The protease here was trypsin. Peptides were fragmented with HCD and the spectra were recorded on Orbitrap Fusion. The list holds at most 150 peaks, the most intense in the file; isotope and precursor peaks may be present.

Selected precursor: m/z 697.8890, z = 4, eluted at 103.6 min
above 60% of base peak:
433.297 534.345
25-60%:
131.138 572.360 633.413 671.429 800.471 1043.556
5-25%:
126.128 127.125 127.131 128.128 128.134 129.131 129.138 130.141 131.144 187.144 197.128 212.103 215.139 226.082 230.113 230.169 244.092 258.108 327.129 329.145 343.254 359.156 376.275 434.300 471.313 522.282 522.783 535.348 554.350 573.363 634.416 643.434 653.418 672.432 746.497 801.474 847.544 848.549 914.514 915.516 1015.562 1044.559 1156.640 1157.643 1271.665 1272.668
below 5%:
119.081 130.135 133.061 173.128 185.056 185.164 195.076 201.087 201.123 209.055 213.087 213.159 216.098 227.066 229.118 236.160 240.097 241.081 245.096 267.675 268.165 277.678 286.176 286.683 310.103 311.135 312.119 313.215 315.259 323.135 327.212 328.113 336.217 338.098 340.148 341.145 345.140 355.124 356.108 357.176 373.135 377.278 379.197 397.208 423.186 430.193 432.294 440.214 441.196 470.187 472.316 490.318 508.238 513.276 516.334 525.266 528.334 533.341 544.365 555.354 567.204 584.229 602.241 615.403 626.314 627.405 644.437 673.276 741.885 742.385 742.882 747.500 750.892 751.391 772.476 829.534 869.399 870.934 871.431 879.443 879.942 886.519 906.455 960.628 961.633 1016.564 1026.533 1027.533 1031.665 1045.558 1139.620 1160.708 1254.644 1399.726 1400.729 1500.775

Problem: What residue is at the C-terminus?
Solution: Lysine (K)

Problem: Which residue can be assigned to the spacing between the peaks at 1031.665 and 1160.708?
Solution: Between the peaks lies a gap of 129.043, matching glutamate (E), for which the residue mass is 129.043.

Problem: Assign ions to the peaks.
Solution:
ion	m/z
tag reporter	126.128
tag reporter	127.125
tag reporter	127.131
tag reporter	128.128
tag reporter	128.134
tag reporter	129.131
tag reporter	129.138
tag reporter	130.135
tag reporter	130.141
tag reporter	131.138
tag reporter	131.144
int TV-CO	173.128
int LV-CO	185.164
int LT-CO	187.144
int LT-H2O	197.128
int EA	201.087
int TV	201.123
int QT-H2O	212.103
int LV	213.159
int LT	215.139
int EN-CO	216.098
int EN-H2O	226.082
int VE	229.118
int QT	230.113
cleaved tag	230.169
int QE-H2O	240.097
int EN	244.092
int EN M+1	245.096
int QE	258.108
y3++	267.675
int ALT-H2O	268.165
int ALT	286.176
int QEA-H2O	311.135
a1	315.259
int DQT-H2O	327.129
int QEA	329.145
int TQE-H2O	341.145
b1	343.254
int DQT	345.140
int ENE-H2O	355.124
int NEL	357.176
int TQE	359.156
int ENE	373.135
y1	376.275
y1 M+1	377.278
int TQEA	430.193
y2	433.297
y2 M+1	434.300
b2	471.313
b2 M+1	472.316
y8++	516.334
y3	534.345
y3 M+1	535.348
a3	544.365
b3-H2O	554.350
b3-H2O M+1	555.354
b3	572.360
b3 M+1	573.363
y4-H2O	615.403
y4	633.413
y4 M+1	634.416
a4	643.434
a4 M+1	644.437
b4-H2O	653.418
b4	671.429
b4 M+1	672.432
y5	746.497
y5 M+1	747.500
a5	772.476
b5	800.471
b5 M+1	801.474
y6-H2O	829.534
y6	847.544
y6 M+1	848.549
a6	886.519
b6	914.514
b6 M+1	915.516
y7	960.628
y7 M+1	961.633
a7	1015.562
a7 M+1	1016.564
b7-NH3	1026.533
b7-NH3 M+1	1027.533
y8	1031.665
b7	1043.556
b7 M+1	1044.559
b7 M+2	1045.558
b8-NH3	1139.620
b8	1156.640
b8 M+1	1157.643
y9	1160.708
b9-NH3	1254.644
b9	1271.665
b9 M+1	1272.668
b10	1399.726
b10 M+1	1400.729
b11	1500.775

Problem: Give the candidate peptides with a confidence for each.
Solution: {"[+229.1629]-IQTVENELDQTQEALTLVTGK[+229.1629]": "99%"}

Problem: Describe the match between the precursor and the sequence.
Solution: From the calculated m/z, 697.8891, an error of -0.1 ppm follows.